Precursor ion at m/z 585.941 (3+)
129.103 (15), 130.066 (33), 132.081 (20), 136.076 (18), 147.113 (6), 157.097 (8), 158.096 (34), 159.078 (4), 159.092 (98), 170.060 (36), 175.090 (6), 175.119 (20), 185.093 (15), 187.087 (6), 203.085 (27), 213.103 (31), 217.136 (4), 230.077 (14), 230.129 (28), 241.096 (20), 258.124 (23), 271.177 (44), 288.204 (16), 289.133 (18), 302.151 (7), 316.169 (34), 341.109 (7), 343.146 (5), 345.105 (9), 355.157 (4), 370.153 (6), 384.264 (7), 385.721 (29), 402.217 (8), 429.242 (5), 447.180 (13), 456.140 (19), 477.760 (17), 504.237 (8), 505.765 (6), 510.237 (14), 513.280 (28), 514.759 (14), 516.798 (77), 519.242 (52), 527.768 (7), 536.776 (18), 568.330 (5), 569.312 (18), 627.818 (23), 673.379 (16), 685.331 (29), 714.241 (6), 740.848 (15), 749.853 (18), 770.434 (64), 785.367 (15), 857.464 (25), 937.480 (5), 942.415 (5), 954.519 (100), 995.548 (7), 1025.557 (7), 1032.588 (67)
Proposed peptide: WAEDGGDAPSPSKRPW (99%)
PTMs: none | Molecular formula: C78H110N22O25 | Calculated mass: 1754.8012 Da | Intensity explained: 44% | Source protein: Prolyl hydroxylase EGLN2 (EGLN2, Q96KS0) | Residues: 121-136 | Taxon: Homo sapiens | Precursor neutral mass: 1754.801 Da
Assignments: [(954.519, "y8"), (159.092, "imm(W)"), (770.434, "y6"), (685.331, "y13^2"), (385.721, "y6^2"), (513.280, "y9^2"), (230.129, "a2"), (857.464, "y7"), (627.818, "y12^2"), (258.124, "b2"), (749.853, "y14^2"), (477.760, "y8^2"), (673.379, "y5"), (185.093, "int PS"), (740.848, "y14-H2O^2"), (785.367, "y15^2"), (230.077, "int DGG"), (345.105, "int DGGD"), (157.097, "int PS-CO"), (1025.557, "y9"), (302.151, "y2"), (187.087, "y1-H2O")]

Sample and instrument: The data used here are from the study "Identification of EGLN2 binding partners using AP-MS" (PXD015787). Taxonomy: Homo sapiens. GST pull-down from cell lysates; proteins reduced, alkylated and trypsin-digested overnight; peptides desalted and analysed by nanoLC-MS/MS on Easy nLC 1000 coupled to Q Exactive HF. Experimental condition: material: cell lysate GST pull-down; extract: GST affinity purification, tryptic peptides. The proteins had been digested by trypsin. The fragmentation method was HCD.